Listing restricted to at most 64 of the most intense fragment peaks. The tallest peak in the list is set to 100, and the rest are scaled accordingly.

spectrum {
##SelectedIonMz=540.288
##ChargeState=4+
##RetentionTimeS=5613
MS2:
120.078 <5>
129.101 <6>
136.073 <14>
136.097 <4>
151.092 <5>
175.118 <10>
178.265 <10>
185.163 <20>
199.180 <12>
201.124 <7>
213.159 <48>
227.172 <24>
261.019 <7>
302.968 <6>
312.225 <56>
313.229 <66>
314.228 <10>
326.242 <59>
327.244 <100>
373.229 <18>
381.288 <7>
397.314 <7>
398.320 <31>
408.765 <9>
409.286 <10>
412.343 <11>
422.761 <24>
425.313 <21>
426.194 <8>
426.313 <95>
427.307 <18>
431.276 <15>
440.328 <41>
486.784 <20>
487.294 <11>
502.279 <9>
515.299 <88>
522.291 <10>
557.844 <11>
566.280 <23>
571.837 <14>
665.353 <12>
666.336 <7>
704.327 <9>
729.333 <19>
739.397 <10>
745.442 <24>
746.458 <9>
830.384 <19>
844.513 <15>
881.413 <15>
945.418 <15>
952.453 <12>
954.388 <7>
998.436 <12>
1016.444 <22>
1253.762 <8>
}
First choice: HRPIALGVQGLADTYMM[+15.9949]LR
Match probability: 60%
Other candidates: HRPIALGVQGLADTYM[+15.9949]MLR (35%)
Positional isomers that this scan does not fully resolve.
Ion assignments (first sequence): 175.118 [y1]; 566.280 [y4]; 729.333 [y5]; 830.384 [y6]; 945.418 [y7]; 1016.444 [y8]; 745.442 [b7]; 373.229 [b7²⁺]; 844.513 [b8]; 422.761 [b8²⁺]; 486.784 [b9²⁺]; 515.299 [b10²⁺]; 571.837 [b11²⁺]; 502.279 [y4-CH4SO]; 881.413 [y7-CH4SO]; 952.453 [y8-CH4SO]; 998.436 [y8-H2O]; 136.073 [Imm-Y]

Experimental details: The sample: organism: Saccharomyces cerevisiae. Peptides were produced with trypsin as the protease. The data were collected using HCD fragmentation.